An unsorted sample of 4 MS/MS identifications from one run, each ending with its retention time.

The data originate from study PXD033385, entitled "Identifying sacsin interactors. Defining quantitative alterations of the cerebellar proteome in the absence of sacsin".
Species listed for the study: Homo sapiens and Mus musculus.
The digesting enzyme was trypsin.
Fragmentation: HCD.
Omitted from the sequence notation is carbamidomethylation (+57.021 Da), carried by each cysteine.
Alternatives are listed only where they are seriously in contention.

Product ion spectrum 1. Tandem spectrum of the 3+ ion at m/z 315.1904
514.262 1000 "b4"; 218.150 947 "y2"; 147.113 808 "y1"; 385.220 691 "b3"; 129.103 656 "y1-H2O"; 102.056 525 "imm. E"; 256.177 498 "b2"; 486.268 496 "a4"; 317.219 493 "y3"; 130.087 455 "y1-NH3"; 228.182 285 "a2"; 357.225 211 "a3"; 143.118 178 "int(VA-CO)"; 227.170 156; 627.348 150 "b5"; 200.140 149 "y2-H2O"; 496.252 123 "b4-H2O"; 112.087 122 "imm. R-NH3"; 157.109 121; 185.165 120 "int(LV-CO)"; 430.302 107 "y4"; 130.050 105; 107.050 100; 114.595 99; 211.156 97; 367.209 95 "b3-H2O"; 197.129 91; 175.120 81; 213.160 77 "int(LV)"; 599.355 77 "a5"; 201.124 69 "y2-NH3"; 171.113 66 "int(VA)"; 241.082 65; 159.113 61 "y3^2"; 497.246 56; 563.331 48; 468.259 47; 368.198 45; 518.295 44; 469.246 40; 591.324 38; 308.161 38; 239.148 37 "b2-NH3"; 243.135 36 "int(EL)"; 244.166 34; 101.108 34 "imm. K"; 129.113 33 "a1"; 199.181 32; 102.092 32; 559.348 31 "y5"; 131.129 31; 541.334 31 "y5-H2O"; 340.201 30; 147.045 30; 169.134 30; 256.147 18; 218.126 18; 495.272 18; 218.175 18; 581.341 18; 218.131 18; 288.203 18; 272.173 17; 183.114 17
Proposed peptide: RVEELVAK, probability 99%
RT: 12.0 min

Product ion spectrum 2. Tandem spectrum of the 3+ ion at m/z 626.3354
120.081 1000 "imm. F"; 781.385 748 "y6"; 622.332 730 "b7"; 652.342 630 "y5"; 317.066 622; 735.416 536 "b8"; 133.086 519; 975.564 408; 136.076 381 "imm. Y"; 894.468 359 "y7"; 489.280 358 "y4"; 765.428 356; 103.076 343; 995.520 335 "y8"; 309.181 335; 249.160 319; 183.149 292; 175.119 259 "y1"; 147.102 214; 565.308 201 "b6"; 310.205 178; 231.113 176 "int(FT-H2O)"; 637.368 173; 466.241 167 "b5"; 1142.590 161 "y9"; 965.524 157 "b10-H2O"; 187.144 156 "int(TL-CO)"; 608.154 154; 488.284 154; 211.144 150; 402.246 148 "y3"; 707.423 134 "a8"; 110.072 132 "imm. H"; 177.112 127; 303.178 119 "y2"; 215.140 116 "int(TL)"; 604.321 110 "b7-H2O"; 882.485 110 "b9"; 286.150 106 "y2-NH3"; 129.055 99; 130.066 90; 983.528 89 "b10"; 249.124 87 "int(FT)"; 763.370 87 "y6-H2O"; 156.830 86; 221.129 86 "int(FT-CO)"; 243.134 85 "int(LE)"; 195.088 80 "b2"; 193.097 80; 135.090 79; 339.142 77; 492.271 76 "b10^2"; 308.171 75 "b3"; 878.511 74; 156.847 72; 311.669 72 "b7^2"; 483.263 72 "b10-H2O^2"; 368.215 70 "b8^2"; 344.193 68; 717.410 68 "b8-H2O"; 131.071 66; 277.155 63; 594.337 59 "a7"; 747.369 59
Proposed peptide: HGLSAVGIFTLEYSVQR, probability 99%
RT: 22.3 min

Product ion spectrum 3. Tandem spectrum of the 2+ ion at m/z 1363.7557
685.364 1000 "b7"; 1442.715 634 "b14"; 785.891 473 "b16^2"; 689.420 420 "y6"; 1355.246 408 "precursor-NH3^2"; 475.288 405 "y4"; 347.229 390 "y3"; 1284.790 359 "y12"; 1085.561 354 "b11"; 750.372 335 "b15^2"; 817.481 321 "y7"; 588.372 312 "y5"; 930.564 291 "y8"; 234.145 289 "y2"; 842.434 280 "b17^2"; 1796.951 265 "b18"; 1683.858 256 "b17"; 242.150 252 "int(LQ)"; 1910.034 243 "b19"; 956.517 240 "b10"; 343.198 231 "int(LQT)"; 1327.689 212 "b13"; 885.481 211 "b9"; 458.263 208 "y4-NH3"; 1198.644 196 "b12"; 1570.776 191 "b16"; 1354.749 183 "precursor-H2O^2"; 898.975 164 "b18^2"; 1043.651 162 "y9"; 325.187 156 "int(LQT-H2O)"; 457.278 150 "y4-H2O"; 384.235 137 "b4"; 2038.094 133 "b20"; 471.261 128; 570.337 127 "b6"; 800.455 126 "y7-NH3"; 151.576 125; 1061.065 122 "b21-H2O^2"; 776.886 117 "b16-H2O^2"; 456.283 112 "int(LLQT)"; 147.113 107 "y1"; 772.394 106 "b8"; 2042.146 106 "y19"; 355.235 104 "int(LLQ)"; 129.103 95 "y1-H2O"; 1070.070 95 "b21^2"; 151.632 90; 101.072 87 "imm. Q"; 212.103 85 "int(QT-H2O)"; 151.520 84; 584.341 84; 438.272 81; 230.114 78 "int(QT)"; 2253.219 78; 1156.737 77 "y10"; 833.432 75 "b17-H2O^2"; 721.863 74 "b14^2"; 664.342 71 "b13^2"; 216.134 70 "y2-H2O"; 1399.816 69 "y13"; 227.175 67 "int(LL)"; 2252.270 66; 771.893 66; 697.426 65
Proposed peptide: RGAVSVDSLAELEDGALLLQTLQLSK, probability 99%
RT: 26.7 min

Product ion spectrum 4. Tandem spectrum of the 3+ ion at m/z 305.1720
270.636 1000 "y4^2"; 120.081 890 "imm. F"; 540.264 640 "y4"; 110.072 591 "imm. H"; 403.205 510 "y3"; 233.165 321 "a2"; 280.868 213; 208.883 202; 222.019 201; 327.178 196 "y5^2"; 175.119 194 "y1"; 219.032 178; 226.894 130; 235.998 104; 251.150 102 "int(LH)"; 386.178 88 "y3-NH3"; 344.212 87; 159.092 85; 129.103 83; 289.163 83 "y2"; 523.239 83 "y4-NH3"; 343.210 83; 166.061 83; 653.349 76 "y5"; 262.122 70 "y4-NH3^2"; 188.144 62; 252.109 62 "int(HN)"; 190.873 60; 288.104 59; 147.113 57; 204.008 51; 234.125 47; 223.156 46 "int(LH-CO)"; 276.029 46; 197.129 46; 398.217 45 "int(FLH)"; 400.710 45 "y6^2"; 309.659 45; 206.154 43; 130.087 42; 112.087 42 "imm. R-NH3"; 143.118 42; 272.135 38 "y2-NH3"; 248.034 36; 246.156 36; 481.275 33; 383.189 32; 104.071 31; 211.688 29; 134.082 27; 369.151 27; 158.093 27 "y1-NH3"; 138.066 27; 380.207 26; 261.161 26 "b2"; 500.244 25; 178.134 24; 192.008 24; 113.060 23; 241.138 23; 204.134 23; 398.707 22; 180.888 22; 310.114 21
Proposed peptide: LFLHNNR, probability 99%
RT: 13.2 min